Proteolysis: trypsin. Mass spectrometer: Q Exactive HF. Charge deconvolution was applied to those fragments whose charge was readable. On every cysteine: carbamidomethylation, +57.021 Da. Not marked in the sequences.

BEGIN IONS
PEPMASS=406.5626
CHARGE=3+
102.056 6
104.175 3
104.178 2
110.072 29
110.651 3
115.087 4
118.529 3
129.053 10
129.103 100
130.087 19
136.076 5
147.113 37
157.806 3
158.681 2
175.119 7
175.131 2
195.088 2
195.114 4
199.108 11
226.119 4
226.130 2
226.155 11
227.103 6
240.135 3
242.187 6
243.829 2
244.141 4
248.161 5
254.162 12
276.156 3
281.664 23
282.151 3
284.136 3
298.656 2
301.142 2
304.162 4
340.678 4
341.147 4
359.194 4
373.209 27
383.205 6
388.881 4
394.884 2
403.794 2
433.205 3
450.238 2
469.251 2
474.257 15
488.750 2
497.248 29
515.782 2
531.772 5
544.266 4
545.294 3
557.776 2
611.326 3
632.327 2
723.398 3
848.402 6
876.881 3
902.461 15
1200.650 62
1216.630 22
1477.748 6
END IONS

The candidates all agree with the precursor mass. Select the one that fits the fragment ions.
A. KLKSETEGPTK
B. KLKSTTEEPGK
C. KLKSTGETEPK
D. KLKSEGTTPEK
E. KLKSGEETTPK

D = KLKSEGTTPEK. b and y ion matches: 7 for A, 5 for B, 7 for C, 9 for D and 5 for E.

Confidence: very high, 99%
Peak annotations:
147.113,y1
276.156,y2
373.209,y3
474.257,y4
632.327,y6
848.402,y8
488.750,y9++
545.294,y10++
242.187,b2
129.103,y1-H2O
130.087,y1-NH3
102.056,imm E